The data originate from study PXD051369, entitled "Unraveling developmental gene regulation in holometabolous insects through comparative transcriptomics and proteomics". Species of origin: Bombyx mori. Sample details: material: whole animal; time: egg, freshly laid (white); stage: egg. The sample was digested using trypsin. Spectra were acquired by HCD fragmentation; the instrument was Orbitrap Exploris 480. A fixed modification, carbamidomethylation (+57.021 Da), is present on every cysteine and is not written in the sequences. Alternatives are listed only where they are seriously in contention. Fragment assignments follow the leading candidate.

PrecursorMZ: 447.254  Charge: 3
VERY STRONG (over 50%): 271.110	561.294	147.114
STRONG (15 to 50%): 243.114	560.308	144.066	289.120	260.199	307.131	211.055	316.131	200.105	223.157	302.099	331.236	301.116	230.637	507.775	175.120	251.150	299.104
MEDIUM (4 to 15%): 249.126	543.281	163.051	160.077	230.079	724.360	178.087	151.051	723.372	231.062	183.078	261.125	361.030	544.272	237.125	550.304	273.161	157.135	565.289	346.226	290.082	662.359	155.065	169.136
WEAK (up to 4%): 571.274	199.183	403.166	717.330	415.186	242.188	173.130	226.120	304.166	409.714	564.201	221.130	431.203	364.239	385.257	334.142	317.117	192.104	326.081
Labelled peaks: 147.114 [y1] | 223.157 [a2] | 242.188 [y2-H2O] | 251.150 [b2] | 260.199 [y2] | 346.226 [b3-H2O] | 364.239 [b3] | 550.304 [b5] | 662.359 [y5]
Suggested sequence: HILADKCEIIK (prob. 99%)
Modifications: only the fixed ones
Chemical formula: C59H102N16O17S
Calculated monoisotopic mass: 1338.7330 Da
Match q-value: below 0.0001
Residues the ladder does not order: H1-I2, A4-D5, C7-I9